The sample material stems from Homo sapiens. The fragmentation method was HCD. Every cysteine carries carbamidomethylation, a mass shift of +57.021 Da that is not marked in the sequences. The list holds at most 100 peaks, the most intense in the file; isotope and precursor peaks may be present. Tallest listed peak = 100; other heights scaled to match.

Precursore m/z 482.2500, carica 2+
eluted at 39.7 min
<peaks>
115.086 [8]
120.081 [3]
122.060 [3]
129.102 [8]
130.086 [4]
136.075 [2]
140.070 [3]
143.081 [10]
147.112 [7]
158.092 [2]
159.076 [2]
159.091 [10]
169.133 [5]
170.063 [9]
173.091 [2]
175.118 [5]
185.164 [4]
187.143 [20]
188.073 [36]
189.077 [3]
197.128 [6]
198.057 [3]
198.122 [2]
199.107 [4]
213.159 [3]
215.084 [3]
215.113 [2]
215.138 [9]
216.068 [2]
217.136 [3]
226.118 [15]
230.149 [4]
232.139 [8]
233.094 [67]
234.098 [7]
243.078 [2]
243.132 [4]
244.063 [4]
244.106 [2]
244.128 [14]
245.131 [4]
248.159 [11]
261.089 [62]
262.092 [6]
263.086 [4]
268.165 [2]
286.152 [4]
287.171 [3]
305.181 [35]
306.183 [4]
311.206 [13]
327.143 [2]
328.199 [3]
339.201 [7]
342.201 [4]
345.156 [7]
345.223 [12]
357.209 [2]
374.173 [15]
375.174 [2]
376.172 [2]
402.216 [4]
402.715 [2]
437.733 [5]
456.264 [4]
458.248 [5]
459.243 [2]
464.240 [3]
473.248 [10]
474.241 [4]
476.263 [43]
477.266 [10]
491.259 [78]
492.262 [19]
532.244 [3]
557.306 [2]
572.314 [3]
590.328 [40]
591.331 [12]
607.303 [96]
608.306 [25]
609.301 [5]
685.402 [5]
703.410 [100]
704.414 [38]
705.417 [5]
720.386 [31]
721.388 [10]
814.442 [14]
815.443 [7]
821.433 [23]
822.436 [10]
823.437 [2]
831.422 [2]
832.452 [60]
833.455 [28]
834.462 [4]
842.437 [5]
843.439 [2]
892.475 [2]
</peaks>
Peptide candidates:
1) MELVWGTK (99%)
Modified residues: none | Calculated monoisotopic mass: 962.4895 Da | Precursor error: -4.2 ppm | Share of listed intensity explained: 57% | Observed mass: 962.485 Da | Residues whose order the peaks leave open: none
Peak labels:
m/z 129.102: y1-H2O
m/z 130.086: y1-NH3
m/z 147.112: y1
m/z 159.076: internal GT
m/z 159.091: W immonium
m/z 185.164: internal LV-CO
m/z 213.159: internal LV
m/z 215.138: internal EL-CO
m/z 230.149: y2-H2O
m/z 233.094: a2
m/z 234.098: a2 M+1
m/z 243.078: b2-H2O
m/z 243.132: internal EL
m/z 244.106: internal WG
m/z 248.159: y2
m/z 261.089: b2
m/z 262.092: b2 M+1
m/z 286.152: internal VW
m/z 287.171: y3-H2O
m/z 305.181: y3
m/z 306.183: y3 M+1
m/z 327.143: internal WGT-H2O
m/z 342.201: internal ELV
m/z 345.156: internal WGT
m/z 374.173: b3
m/z 375.174: b3 M+1
m/z 473.248: y4-H2O
m/z 491.259: y4
m/z 492.262: y4 M+1
m/z 572.314: y5-H2O
m/z 590.328: y5
m/z 591.331: y5 M+1
m/z 685.402: y6-H2O
m/z 703.410: y6
m/z 704.414: y6 M+1
m/z 705.417: y6 M+2
m/z 814.442: y7-H2O
m/z 815.443: y7-H2O M+1
m/z 832.452: y7
m/z 833.455: y7 M+1
m/z 834.462: y7 M+2